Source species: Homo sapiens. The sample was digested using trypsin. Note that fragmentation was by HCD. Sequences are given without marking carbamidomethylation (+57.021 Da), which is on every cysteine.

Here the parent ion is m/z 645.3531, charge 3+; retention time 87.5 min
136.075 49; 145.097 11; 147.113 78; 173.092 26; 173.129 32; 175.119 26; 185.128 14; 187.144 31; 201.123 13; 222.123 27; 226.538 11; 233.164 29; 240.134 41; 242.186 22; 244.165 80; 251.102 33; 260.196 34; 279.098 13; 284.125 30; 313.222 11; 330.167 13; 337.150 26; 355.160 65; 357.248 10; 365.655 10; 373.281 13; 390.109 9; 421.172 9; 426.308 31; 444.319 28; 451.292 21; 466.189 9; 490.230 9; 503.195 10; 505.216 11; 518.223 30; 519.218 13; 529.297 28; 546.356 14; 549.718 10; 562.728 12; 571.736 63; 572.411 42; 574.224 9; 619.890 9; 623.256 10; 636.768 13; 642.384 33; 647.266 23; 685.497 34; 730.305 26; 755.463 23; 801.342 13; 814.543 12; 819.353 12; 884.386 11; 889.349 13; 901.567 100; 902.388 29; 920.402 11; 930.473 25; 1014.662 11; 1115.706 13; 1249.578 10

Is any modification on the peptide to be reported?
Yes, as follows: cyclisation to pyroglutamate on the N-terminus.

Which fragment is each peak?
immonium Y (136.075); int. TA-CO (145.097); y(1)+ (147.113); int. TA (173.092); int. LS-CO (173.129); int. AL (185.128); y(3)++ (187.144); int. LS (201.123); b(2)-H2O+ (222.123); b(2)+ (240.134); y(2)-H2O+ (242.186); b(4)-NH3++ (251.102); y(2)+ (260.196); int. DY (279.098); int. IKA (313.222); int. LSE (330.167); b(3)-H2O+ (337.150); b(3)+ (355.160); b(6)-H2O++ (365.655); y(3)+ (373.281); y(4)-H2O+ (426.308); y(4)+ (444.319); y(8)++ (451.292); a(4)+ (490.230); b(4)+ (518.223); y(5)+ (572.411); b(5)+ (647.266); y(6)+ (685.497); b(6)-H2O+ (730.305); b(7)-H2O+ (801.342); y(7)+ (814.543); b(7)+ (819.353); y(8)+ (901.567); b(8)-H2O+ (902.388); b(8)+ (920.402); y(9)+ (1014.662); y(10)+ (1115.706)

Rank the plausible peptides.
(pyro)-QKDYETATLSEIKALLK
Certainty: secure, 99%

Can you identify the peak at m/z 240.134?
That's b(2)+ at m/z 240.134, in other words the first 2 residues (QK), charge 1+.